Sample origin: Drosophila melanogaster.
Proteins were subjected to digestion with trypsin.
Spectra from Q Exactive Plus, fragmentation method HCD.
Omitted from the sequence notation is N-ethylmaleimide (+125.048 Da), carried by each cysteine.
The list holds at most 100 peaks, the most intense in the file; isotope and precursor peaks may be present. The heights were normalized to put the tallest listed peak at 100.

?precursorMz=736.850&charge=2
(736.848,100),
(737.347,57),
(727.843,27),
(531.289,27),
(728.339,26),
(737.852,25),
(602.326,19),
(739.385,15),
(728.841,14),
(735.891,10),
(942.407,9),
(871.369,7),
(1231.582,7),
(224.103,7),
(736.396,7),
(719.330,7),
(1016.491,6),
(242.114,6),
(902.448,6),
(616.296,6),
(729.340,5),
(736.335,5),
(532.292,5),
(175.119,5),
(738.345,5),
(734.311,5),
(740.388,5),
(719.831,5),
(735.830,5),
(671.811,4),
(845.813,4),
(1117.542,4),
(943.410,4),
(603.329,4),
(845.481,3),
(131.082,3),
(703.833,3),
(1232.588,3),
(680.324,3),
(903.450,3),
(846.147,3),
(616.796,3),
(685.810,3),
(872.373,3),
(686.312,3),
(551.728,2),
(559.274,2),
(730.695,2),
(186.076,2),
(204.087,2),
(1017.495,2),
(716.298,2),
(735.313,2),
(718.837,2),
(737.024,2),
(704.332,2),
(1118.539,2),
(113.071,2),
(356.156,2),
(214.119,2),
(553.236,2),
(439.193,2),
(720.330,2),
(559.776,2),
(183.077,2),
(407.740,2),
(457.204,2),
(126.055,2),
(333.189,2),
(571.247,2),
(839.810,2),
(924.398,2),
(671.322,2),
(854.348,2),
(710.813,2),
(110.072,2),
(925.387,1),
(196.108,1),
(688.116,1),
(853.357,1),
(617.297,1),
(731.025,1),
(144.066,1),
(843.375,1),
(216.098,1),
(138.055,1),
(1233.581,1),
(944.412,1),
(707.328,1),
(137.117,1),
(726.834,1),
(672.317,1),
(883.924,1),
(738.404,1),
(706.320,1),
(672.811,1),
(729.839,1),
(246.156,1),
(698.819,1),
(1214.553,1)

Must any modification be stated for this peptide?
Affirmative: acetylation on the N-terminus.

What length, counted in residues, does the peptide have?
13 residues.

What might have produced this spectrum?
1) [Acetyl]-AQNTNYHAPTSAR | 90%

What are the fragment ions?
  110.072 immonium H
  175.119 y1
  214.119 a2
  216.098 int. NT
  224.103 b2-H2O
  242.114 b2
  246.156 y2
  333.189 y3
  356.156 b3
  439.193 b4-H2O
  457.204 b4
  531.289 y5
  532.292 y5 M+1
  553.236 b5-H2O
  559.274 y10++
  559.776 y10++ M+1
  571.247 b5
  602.326 y6
  603.329 y6 M+1
  616.296 y11++
  616.796 y11++ M+1
  617.297 y11++ M+2
  671.322 y12-H2O++
  671.811 y12-NH3++
  672.317 y12-NH3++ M+1
  680.324 y12++
  706.320 a6
  716.298 b6-H2O
  727.843 parent-H2O++
  728.339 parent-H2O++ M+1
  728.841 parent-H2O++ M+2
  729.340 parent-H2O++ M+3
  734.311 b6
  735.313 b6 M+1
  736.848 parent++
  737.347 parent++ M+1
  737.852 parent++ M+2
  739.385 y7
  740.388 y7 M+1
  843.375 a7
  853.357 b7-H2O
  854.348 b7-NH3
  871.369 b7
  872.373 b7 M+1
  902.448 y8
  903.450 y8 M+1
  924.398 b8-H2O
  925.387 b8-NH3
  942.407 b8
  943.410 b8 M+1
  944.412 b8 M+2
  1016.491 y9
  1017.495 y9 M+1
  1117.542 y10
  1118.539 y10 M+1
  1214.553 y11-NH3
  1231.582 y11
  1232.588 y11 M+1
  1233.581 y11 M+2